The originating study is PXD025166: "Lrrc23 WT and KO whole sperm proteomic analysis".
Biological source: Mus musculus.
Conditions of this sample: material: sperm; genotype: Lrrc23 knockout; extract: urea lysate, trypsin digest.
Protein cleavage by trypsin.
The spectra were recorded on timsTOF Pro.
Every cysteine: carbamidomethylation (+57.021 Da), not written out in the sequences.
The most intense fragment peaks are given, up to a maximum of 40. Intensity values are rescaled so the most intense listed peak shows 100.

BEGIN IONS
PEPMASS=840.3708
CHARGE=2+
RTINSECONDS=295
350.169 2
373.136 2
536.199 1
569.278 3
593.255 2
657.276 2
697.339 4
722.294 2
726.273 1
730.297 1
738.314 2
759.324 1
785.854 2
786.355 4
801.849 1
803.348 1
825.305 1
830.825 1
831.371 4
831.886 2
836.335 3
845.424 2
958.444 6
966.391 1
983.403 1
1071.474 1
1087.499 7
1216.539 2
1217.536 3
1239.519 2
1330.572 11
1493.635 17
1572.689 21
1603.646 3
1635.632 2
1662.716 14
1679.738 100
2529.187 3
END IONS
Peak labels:
569.278,y4
697.339,y5 +Q
958.444,y7 +NF
1087.499,y8 +E
1216.539,y9 +E
1330.572,y10 +N
1493.635,y11 +Y
350.169,b3 +SVY
593.255,b5 +NE
722.294,b6 +E
836.335,b7 +N
983.403,b8 +F
1239.519,b10 +QQ
657.276,y10-NH3++
738.314,y11-H2O++
966.391,b8-NH3
831.371,precursor-H2O++
1679.738,precursor
373.136,int NEE
536.199,int YNEE
Interpretation: SVYNEENFQQEHR
Assignment confidence: 99%
Calculated monoisotopic mass: 1678.7336 Da
Precursor mass error: -3.9 ppm
Matched intensity: 73%
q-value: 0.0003
Source protein: Testis anion transporter 1 (Slc26a8, Q8R0C3)
Location: 26-38
Protein's organism: Mus musculus
Neutral mass: 1678.727 Da
Stretches of unproven order: S1-V2, E11-R13